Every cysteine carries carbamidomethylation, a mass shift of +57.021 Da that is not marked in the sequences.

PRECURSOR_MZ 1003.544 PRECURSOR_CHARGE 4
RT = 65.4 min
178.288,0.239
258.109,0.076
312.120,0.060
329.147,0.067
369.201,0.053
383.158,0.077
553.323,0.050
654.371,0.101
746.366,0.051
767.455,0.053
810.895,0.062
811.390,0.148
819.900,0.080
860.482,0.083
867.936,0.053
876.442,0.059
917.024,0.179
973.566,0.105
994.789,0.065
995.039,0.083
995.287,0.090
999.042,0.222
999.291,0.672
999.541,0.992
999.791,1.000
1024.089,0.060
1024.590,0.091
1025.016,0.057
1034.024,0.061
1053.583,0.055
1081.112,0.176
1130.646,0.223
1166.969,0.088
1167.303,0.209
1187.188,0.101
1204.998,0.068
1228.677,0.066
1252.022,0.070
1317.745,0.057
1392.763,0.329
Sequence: QEAALGAGAAHSEALNFIVNTILAQKPELSAQLTAIGHR [high, 90%]
Mods: none
Chemical formula: C176H288N52O55
Explained intensity: 90%
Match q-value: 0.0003
Protein: Acetate kinase (ackA, P0A6A5)
Residues: 53-91
Protein's organism: Escherichia coli
Neutral mass: 4010.147 Da
Order not shown by the fragments: Q1-E2, A4-L5, G6-L15, A24-K26, P27-L29, S30-Q32, A35-I36, G37-R39
Ions assigned:
* 258.109 = b2
* 312.120 = b3-NH3
* 329.147 = b3
* 369.201 = y3
* 383.158 = b4-NH3
* 553.323 = y5
* 654.371 = y6
* 746.366 = b16^2
* 767.455 = y7
* 810.895 = b17-H2O^2
* 811.390 = b17-NH3^2
* 819.900 = b17^2
* 860.482 = y16^2
* 867.936 = b18-NH3^2
* 876.442 = b18^2
* 917.024 = y17^2
* 973.566 = y18^2
* 999.042 = parent-H2O^4
* 999.291 = parent-NH3^4
* 999.541 = parent-NH3^4 M+1
* 999.791 = parent-NH3^4 M+2
* 1024.089 = y19^2
* 1024.590 = y19^2 M+1
* 1025.016 = b21-NH3^2
* 1053.583 = y10
* 1081.112 = y20^2
* 1130.646 = y21^2
* 1166.969 = y34^3
* 1167.303 = y34^3 M+1
* 1187.188 = y22^2
* 1252.022 = y37^3
* 1317.745 = y24^2
* 1392.763 = y13

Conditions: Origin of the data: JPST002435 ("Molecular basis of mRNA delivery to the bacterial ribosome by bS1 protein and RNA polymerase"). The sample comes from Escherichia coli. Sample conditions: fraction: peptide SEC fraction 5. The proteins had been digested by trypsin. Fragment spectra were generated by HCD and measured on Orbitrap Fusion Lumos.